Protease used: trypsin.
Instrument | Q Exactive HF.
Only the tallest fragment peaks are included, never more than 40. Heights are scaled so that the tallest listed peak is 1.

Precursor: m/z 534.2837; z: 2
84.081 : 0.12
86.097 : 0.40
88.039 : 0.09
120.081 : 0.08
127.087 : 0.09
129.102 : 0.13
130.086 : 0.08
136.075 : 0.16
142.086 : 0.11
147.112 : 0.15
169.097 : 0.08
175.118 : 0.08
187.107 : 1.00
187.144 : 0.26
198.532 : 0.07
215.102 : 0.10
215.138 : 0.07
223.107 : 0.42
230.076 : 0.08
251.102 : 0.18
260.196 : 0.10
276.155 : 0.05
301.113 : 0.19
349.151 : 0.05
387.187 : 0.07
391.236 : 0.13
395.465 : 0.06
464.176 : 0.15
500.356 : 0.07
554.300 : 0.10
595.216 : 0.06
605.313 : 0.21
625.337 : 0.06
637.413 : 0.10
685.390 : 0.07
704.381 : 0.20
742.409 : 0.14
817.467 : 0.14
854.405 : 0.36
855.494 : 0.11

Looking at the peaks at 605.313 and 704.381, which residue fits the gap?
Difference 99.068, in line with valine (V) (residue mass 99.068).

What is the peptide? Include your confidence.
SYIVSIEEK
Match probability: 0.99

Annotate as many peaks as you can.
- 147.11: y_1
- 276.16: y_2
- 605.31: y_5
- 704.38: y_6
- 817.47: y_7
- 251.10: b_2
- 129.10: y_1-H2O
- 130.09: y_1-NH3
- 387.19: y_3-H2O
- 223.11: a_2
- 84.08: immonium K-NH3
- 86.10: immonium L/I
- 136.08: immonium Y
Probably mixed in: DVDNAYMIK, 2+, precursor 534.75. Ions: b_2 215.10, y_2 260.20, y_3 391.24, y_4 554.30, y_5 625.34, y_7 854.41